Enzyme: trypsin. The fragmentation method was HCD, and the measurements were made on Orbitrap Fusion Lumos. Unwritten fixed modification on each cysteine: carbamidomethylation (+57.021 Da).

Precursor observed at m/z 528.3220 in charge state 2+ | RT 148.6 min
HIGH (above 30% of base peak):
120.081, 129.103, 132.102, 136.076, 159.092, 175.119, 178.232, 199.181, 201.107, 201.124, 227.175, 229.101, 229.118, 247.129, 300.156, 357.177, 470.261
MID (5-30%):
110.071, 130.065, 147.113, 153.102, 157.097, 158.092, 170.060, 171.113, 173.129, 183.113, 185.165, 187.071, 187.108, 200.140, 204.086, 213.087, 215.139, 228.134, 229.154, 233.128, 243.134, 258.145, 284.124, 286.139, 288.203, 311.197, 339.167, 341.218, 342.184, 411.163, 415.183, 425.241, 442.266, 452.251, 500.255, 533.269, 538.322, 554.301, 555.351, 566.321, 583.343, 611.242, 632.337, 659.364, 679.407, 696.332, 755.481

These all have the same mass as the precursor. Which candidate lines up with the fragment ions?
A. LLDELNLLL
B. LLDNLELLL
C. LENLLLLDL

Best fit: C

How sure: very strong
Assigned peaks:
  132.102 y1
  215.139 a2
  229.118 y2-H2O
  243.134 b2
  247.129 y2
  339.167 b3-H2O
  341.218 internal NLL
  357.177 b3
  442.266 a4
  452.251 b4-H2O
  470.261 b4
  555.351 a5
  566.321 b5-NH3
  583.343 b5
  679.407 b6-NH3